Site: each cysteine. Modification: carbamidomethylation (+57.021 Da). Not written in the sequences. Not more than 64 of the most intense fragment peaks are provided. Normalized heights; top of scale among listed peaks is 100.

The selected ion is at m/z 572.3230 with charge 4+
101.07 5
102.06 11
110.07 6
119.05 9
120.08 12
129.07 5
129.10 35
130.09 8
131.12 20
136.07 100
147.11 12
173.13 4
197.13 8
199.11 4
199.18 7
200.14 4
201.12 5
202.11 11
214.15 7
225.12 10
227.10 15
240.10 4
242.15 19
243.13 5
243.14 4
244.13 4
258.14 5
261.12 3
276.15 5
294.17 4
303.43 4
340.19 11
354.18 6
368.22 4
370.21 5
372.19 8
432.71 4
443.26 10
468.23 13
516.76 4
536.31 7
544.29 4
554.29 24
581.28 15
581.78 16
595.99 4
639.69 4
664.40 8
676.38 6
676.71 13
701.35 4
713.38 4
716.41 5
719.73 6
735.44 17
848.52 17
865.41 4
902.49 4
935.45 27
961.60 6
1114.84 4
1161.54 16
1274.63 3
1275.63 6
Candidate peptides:
1. LQQLEDKLNNELLAKFLEK (confident, 99%)
PTMs: none
Formula: C103H172N26O32
Calculated monoisotopic mass: 2285.2631 Da
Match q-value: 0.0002
Protein: Alpha-1-antiproteinase (SERPINA1, P34955)
Location: 282-300
Species: Bos taurus
Observed mass: 2285.263 Da
Identified fragments:
101.07 Imm-Q
102.06 Imm-E
120.08 Imm-F
129.10 y1-H2O
130.09 y1-NH3
147.11 y1
214.15 a2
225.12 b2-NH3
242.15 b2
258.14 y2-H2O
276.15 y2
368.22 y6++
370.21 b3
536.31 y4
639.69 y16+++
664.40 y5
716.41 y12++
735.44 y6
848.52 y7
902.49 y15++
961.60 y8

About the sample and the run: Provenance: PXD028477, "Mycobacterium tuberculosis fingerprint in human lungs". Species in the dataset: Homo sapiens and Mycobacterium tuberculosis H37Rv. Conditions of this sample: material: exhaled breath condensate; extract: total protein, trypsin digest. Protease for the digest: trypsin. MS/MS acquired on Q Exactive HF-X.